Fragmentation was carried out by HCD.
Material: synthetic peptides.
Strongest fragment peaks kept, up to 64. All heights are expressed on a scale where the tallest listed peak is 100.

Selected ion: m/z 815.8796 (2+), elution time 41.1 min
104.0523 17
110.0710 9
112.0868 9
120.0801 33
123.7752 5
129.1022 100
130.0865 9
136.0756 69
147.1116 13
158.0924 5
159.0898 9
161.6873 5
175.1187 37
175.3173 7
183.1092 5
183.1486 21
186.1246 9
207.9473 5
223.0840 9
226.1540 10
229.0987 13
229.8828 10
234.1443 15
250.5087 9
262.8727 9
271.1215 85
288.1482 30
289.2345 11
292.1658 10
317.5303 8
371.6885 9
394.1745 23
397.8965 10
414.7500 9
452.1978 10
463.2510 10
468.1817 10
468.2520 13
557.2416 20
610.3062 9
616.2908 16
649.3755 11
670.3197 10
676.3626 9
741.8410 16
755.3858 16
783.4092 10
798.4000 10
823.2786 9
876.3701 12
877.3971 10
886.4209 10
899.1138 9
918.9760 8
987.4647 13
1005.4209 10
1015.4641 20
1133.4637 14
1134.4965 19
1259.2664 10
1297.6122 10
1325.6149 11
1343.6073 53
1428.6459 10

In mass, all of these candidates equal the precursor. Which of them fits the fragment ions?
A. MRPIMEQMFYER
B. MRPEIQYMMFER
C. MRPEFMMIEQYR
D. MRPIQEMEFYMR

Answer: D
b and y ion matches: 5 for A, 5 for B, 3 for C and 11 for D.

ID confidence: 99%
Fragment assignments: 175.1187 is y1; 616.2908 is y4; 876.3701 is y6; 1005.4209 is y7; 1133.4637 is y8; 1343.6073 is y10; 288.1482 is b2; 755.3858 is b6; 886.4209 is b7; 1015.4641 is b8; 1325.6149 is b10; 158.0924 is y1-NH3; 452.1978 is y3-NH3; 741.8410 is y11-NH3^2; 271.1215 is b2-NH3; 1297.6122 is a10; 104.0523 is immonium M; 112.0868 is immonium R-NH3; 120.0801 is immonium F; 136.0756 is immonium Y